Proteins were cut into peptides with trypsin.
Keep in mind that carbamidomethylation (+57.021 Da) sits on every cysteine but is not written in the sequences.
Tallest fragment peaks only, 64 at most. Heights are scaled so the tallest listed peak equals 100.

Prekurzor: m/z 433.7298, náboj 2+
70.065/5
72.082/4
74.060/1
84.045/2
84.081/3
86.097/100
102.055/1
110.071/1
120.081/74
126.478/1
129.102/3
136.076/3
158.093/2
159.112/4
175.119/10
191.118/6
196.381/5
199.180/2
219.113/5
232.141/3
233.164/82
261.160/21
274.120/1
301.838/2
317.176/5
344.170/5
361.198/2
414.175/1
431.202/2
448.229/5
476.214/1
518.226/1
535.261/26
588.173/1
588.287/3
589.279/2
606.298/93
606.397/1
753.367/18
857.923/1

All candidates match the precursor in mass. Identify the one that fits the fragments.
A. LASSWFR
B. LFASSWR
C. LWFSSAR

Select B (LFASSWR). Counting the matched b and y ions gives 2 for A, 7 for B and 2 for C.

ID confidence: 0.99
Ions assigned: imm L/I at 86.097, y5 at 606.298, a2 at 233.164, imm F at 120.081, y4 at 535.261, b2 at 261.160, y6 at 753.367, y1 at 175.119, int(FA-CO) at 191.118, y2-NH3 at 344.170, y3 at 448.229, int(FA) at 219.113, y5-H2O at 588.287, y3-NH3 at 431.202, y2 at 361.198, y1-NH3 at 158.093, int(SW) at 274.120